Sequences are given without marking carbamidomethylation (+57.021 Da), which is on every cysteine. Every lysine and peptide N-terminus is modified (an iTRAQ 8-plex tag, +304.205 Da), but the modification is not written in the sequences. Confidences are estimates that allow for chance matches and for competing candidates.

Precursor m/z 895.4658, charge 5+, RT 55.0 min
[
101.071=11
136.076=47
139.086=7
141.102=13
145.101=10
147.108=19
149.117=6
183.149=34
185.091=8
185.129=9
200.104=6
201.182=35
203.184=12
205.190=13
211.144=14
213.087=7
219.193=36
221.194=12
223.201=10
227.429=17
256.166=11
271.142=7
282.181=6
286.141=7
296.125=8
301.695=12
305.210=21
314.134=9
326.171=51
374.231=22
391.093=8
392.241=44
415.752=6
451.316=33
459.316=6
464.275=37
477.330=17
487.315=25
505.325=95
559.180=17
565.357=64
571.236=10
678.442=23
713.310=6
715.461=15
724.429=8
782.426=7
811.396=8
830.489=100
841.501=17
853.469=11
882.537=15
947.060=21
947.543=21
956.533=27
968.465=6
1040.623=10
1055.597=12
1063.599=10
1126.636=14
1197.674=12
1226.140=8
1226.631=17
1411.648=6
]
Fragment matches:
451.316  y1 +K
565.357  y2 +N
678.442  y3 +I
841.501  y4 +Y
956.533  y5 +D
1055.597  y6 +V
1126.636  y7 +A
1197.674  y8 +A
392.241  b1 +S
505.325  b2 +I
715.461  b4 +PL
830.489  b5 +D
1040.623  b7 +PI
1226.140  b17(2+)
782.426  y12-17(2+)
487.315  b2-18
477.330  a2
183.149  int(IP-28)
185.091  int(DP-28)
185.129  int(IA)
200.104  int(QA)
211.144  int(IP)
213.087  int(DP)
256.166  int(AAL)
282.181  int(PIA)
286.141  int(AVD)
314.134  int(PDT)
326.171  int(PLD)
559.180  int(PACDD)
571.236  int(PDTEQ)
724.429  int(AGYK)
101.071  imm(Q)
136.076  imm(Y)
305.210  intact tag
Top hit: SIPLDPIAGYKEPACDDPDTEQAALAAVDYINK
Reliability: 99%
Precursor mass error: -5.9 ppm | Intensity explained: 66% | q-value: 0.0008 | Neutral mass: 4472.293 Da

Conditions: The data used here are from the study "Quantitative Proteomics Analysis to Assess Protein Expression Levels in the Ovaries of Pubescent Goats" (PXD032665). The sample analysed here came from Capra hircus. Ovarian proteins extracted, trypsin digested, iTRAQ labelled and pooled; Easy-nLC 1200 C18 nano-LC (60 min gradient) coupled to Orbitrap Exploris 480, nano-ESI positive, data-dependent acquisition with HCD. Experimental condition: strain: Anhui white goat; material: ovary; itraq mix: prepubertal and pubertal ovaries. Digested with trypsin.